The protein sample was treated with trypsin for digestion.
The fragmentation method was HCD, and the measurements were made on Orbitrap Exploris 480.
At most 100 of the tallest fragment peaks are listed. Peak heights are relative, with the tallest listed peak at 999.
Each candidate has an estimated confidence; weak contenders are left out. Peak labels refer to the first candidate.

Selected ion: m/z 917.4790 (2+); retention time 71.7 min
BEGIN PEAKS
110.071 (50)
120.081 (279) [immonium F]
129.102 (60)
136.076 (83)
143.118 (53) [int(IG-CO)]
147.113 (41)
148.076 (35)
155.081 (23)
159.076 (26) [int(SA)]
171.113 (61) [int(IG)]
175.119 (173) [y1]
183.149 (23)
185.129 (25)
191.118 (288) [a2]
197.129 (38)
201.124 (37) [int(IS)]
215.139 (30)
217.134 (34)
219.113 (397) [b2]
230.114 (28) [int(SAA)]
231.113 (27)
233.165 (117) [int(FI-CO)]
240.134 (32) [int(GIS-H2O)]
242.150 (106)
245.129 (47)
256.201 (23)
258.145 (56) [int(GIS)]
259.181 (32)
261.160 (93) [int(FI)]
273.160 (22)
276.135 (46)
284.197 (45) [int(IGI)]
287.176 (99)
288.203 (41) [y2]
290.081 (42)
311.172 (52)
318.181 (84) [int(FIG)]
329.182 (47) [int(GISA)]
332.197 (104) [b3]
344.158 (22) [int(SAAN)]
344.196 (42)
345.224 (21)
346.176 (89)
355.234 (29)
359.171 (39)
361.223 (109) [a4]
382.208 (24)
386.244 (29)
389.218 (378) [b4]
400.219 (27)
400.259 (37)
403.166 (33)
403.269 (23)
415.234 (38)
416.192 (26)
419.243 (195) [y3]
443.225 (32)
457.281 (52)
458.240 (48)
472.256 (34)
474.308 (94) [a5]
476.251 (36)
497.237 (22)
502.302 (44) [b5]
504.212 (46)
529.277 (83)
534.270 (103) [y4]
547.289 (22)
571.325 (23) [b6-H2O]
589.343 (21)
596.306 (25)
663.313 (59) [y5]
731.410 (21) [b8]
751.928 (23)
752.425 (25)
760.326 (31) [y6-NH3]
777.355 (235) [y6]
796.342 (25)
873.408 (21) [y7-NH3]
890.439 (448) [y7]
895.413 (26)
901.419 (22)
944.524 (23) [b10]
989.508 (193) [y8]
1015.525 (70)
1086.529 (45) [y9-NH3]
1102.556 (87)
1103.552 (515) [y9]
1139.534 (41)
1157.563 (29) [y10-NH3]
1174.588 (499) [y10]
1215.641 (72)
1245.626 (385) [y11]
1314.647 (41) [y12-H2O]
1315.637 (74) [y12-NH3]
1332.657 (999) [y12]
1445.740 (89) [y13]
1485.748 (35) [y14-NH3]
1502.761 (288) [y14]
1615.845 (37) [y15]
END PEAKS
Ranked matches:
* AFIGISAANVLNEDMIR [0.99]
Molecular formula: C80H132N22O25S
Monoisotopic mass: 1832.9455 Da
Precursor mass error: -1.1 ppm
Share of listed intensity explained: 76%
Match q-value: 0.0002
Neutral mass: 1832.943 Da